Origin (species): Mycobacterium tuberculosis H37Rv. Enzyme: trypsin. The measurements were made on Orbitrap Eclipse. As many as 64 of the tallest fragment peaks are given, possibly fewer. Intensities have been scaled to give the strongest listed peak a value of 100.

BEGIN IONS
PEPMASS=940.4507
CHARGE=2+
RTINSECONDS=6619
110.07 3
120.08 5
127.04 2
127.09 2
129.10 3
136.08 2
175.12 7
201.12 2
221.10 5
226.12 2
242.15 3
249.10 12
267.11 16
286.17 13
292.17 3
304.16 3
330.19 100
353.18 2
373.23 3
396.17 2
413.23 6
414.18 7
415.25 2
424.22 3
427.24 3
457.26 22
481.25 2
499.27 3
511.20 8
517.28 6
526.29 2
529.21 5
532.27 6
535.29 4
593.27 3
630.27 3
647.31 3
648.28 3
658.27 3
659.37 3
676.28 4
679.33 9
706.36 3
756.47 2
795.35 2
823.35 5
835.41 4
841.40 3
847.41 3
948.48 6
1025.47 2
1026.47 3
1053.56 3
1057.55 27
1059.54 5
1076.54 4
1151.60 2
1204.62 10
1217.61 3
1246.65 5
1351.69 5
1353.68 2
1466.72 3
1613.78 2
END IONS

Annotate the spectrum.
175.12 = y1; 304.16 = y2; 532.27 = y4; 847.41 = y7; 1057.55 = y9; 1204.62 = y10; 1351.69 = y11; 1466.72 = y12; 1613.78 = y13; 267.11 = b2; 414.18 = b3; 529.21 = b4; 676.28 = b5; 823.35 = b6; 630.27 = y5-17; 249.10 = b2-18; 396.17 = b3-18; 511.20 = b4-18; 658.27 = b5-18; 648.28 = a5; 795.35 = a6; 526.29 = int(PLTVD); 110.07 = imm H; 120.08 = imm F

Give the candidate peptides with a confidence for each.
EHFDFFPLTVDVEER
Probability correct: 0.99

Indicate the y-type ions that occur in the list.
y1, y2, y4, y7, y9, y10, y11, y12 and y13.